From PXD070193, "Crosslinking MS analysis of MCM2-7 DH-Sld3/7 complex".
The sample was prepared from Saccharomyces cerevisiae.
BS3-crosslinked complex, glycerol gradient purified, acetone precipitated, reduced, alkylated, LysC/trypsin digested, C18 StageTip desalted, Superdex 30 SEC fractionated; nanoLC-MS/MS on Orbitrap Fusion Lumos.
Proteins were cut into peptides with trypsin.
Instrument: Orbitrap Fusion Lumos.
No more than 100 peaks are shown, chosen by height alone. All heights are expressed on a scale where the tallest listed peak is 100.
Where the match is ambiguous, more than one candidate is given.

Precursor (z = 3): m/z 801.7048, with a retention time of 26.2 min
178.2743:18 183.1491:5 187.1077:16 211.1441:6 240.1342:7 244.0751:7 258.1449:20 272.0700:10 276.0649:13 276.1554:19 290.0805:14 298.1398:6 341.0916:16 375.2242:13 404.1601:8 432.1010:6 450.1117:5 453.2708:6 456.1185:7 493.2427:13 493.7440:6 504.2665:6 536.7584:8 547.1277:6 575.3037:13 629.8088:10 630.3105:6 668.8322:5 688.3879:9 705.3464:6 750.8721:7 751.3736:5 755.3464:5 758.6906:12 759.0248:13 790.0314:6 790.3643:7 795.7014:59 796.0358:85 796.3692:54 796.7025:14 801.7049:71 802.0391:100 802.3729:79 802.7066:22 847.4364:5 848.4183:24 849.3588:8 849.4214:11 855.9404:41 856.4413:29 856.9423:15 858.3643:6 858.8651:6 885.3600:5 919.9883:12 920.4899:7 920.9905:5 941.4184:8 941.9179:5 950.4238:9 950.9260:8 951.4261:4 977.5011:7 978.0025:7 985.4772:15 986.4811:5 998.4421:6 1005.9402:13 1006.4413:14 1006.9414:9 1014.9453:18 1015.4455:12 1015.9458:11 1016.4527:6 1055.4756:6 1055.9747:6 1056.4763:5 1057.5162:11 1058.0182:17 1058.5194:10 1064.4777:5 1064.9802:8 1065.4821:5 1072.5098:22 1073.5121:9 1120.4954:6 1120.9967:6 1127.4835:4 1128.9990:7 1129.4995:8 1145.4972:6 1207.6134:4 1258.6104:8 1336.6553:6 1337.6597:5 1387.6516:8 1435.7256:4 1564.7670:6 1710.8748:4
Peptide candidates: {"EC(+57.02)C(+57.02)DKPLLEK(+58.01)SHC(+57.02)IAEVEK": "75%"}
Peak identities: {"183.1491": "int. PL-CO", "211.1441": "int. PL", "258.1449": "y2-H2O", "272.0700": "b2-H2O", "276.0649": "int. C(+57.02)D", "276.1554": "y2", "290.0805": "b2", "375.2242": "y3", "404.1601": "int. C(+57.02)DK", "432.1010": "b3-H2O", "450.1117": "b3", "453.2708": "int. PLLE", "493.2427": "y8(2+)", "493.7440": "y8(2+) 13C", "504.2665": "y4", "536.7584": "y9(2+)", "547.1277": "b4-H2O", "575.3037": "y5", "629.8088": "y10(2+)", "630.3105": "y10(2+) 13C", "688.3879": "y6", "705.3464": "y17(3+)", "750.8721": "y12(2+)", "751.3736": "y12(2+) 13C", "758.6906": "y18(3+)", "759.0248": "y18(3+) 13C", "795.7014": "parent-H2O(3+)", "796.0358": "parent-H2O(3+) 13C", "796.3692": "parent-H2O(3+) 13C2", "796.7025": "parent-H2O(3+) 13C3", "801.7049": "parent(3+)", "802.0391": "parent(3+) 13C", "802.3729": "parent(3+) 13C2", "802.7066": "parent(3+) 13C3", "848.4183": "y7", "849.3588": "b13-H2O(2+)", "849.4214": "y7 13C", "855.9404": "y14(2+)", "856.4413": "y14(2+) 13C", "856.9423": "y14(2+) 13C2", "858.3643": "b13(2+)", "858.8651": "b13(2+) 13C", "885.3600": "b7-H2O", "919.9883": "y15(2+)", "920.4899": "y15(2+) 13C", "920.9905": "y15(2+) 13C2", "941.4184": "b15-H2O(2+)", "941.9179": "b15-H2O(2+) 13C", "950.4238": "b15(2+)", "950.9260": "b15(2+) 13C", "951.4261": "b15(2+) 13C2", "977.5011": "y16(2+)", "978.0025": "y16(2+) 13C", "985.4772": "y8", "986.4811": "y8 13C", "998.4421": "b8-H2O", "1005.9402": "b16-H2O(2+)", "1006.4413": "b16-H2O(2+) 13C", "1006.9414": "b16-H2O(2+) 13C2", "1014.9453": "b16(2+)", "1015.4455": "b16(2+) 13C", "1015.9458": "b16(2+) 13C2", "1016.4527": "b16(2+) 13C3", "1055.4756": "y9-NH3", "1056.4763": "y9-NH3 13C", "1057.5162": "y17(2+)", "1058.0182": "y17(2+) 13C", "1058.5194": "y17(2+) 13C2", "1064.4777": "b17(2+)", "1064.9802": "b17(2+) 13C", "1065.4821": "b17(2+) 13C2", "1072.5098": "y9", "1073.5121": "y9 13C", "1120.4954": "b18-NH3(2+)", "1120.9967": "b18-NH3(2+) 13C", "1127.4835": "b9-H2O", "1128.9990": "b18(2+)", "1129.4995": "b18(2+) 13C", "1145.4972": "b9", "1258.6104": "y10", "1387.6516": "y11", "1710.8748": "y14"}